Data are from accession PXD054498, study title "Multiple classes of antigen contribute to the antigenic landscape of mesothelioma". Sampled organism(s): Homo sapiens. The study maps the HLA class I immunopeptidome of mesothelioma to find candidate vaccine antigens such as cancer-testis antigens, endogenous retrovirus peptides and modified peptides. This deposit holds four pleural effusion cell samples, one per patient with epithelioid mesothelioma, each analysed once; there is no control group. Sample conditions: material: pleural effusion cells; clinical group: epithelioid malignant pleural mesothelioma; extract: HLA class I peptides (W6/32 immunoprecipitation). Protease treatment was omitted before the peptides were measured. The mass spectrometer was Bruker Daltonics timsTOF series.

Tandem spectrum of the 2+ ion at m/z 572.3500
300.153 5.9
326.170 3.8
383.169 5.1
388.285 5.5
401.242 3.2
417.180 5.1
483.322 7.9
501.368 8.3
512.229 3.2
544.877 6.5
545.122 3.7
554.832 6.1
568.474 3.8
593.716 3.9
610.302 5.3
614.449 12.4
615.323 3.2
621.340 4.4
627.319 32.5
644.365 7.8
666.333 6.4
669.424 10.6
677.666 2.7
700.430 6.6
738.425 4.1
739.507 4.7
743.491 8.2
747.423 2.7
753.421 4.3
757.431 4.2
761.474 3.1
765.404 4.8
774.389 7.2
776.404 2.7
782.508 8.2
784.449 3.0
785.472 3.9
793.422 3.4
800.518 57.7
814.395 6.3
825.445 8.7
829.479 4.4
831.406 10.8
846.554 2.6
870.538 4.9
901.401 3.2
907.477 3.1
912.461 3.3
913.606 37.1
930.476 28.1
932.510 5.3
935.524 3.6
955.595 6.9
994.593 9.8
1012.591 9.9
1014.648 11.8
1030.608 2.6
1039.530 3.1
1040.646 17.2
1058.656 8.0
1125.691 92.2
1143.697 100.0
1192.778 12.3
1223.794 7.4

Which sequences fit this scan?
ETIGEILKKI
Confidence in the match: firm

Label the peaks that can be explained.
300.153: int IGE, 326.170: b3-H2O, 388.285: y3, 501.368: y4, 512.229: b5-H2O, 614.449: y5, 743.491: y6, 782.508: y7-H2O, 800.518: y7, 913.606: y8, 994.593: b9-H2O, 1012.591: b9, 1014.648: y9, 1143.697: parent
Probably mixed in: NVVGFPLNHF (2+, m/z 572.30): 417.180: y3, 627.319: y5, 774.389: y6, 831.406: y7, 930.476: y8